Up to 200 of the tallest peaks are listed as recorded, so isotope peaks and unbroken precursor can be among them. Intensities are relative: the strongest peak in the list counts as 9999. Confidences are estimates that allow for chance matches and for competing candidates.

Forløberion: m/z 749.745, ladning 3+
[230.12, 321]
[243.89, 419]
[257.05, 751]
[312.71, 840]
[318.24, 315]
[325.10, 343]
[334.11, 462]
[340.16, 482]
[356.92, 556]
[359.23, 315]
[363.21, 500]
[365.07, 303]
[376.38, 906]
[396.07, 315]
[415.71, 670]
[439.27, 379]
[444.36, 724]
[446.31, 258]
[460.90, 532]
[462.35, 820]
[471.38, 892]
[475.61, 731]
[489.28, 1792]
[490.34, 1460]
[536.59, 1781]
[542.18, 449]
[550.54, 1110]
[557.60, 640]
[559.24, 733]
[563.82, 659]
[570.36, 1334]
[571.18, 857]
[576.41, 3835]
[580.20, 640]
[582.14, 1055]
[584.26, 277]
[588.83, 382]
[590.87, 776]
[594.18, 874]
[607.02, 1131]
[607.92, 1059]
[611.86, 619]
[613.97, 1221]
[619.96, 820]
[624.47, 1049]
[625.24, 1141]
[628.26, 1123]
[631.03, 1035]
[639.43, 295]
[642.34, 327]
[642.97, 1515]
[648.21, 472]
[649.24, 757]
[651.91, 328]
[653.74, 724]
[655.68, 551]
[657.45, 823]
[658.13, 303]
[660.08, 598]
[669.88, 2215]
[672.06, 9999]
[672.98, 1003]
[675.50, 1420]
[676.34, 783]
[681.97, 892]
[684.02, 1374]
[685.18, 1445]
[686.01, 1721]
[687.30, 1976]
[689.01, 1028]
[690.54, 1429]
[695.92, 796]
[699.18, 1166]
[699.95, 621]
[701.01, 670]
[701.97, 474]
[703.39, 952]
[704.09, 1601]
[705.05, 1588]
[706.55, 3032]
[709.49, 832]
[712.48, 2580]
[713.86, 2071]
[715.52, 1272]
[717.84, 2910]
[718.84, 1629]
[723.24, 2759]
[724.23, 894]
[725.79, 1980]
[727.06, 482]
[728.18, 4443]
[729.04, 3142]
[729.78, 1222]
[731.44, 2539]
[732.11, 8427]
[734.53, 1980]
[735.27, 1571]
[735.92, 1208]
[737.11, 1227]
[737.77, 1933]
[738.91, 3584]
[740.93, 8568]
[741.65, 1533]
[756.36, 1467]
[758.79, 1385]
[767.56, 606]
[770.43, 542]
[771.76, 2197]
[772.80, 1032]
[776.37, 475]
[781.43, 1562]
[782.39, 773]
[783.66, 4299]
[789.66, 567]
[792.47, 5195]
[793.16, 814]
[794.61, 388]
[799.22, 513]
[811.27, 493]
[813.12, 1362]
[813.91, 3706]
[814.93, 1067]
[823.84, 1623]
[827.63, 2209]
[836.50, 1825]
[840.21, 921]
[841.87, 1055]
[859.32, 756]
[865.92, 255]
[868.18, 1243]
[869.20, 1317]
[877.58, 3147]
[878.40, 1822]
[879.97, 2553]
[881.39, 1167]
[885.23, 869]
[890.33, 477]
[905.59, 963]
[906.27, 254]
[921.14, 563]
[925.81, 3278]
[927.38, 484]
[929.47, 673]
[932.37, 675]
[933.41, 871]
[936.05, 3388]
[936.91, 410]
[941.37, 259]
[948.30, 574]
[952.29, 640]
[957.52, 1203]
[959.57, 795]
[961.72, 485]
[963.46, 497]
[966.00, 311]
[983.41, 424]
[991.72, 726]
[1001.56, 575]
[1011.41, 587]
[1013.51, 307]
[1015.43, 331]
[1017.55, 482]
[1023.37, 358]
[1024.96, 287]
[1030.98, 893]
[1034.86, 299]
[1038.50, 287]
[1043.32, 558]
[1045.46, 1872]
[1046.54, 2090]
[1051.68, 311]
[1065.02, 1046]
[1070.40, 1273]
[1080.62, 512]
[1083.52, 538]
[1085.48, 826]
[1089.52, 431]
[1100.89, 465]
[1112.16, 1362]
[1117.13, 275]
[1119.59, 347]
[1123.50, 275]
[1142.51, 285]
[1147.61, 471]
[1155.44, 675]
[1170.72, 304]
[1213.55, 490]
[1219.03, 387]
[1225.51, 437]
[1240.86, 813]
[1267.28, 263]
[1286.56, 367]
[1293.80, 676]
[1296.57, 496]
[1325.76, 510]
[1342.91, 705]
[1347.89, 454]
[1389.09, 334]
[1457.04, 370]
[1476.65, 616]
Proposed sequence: (tmt)-NNRDELELELSESLK(tmt)
Match probability: 0.99
Monoisotopic mass: 2246.2160 Da
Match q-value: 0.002
Protein match: Nuclear mitotic apparatus protein 1 (Numa1, F1LW91)
Position in protein: 226-240
Protein's organism: Rattus norvegicus
Observed mass: 2246.213 Da
Order not shown by the fragments: N1-E7, S11-E12
Explained peaks:
- 376.38: y1+
- 471.38: y2-H2O+
- 489.28: y2+
- 576.41: y3+
- 672.06: b9++
- 728.18: b10++
- 792.47: y5+
- 836.50: b12++
- 879.97: b13++
- 905.59: y6+
- 1147.61: y8+
- 1213.55: b8+

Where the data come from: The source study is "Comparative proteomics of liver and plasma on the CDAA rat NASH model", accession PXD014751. The sample material stems from Rattus norvegicus. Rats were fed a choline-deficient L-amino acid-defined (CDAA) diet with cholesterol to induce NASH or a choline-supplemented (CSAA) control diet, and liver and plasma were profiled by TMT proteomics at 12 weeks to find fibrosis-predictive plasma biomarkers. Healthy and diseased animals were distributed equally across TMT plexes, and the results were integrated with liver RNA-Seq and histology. Conditions of this sample: strain: Han Wistar (RjHan:WI); time: 12 weeks on diet; diet: CDAA and CSAA animals mixed in one TMT plex. Proteins were proteolysed with trypsin. Recorded with CID fragmentation (instrument: Orbitrap Fusion Lumos). MS2 resolution: low (0.5 m/z tolerance).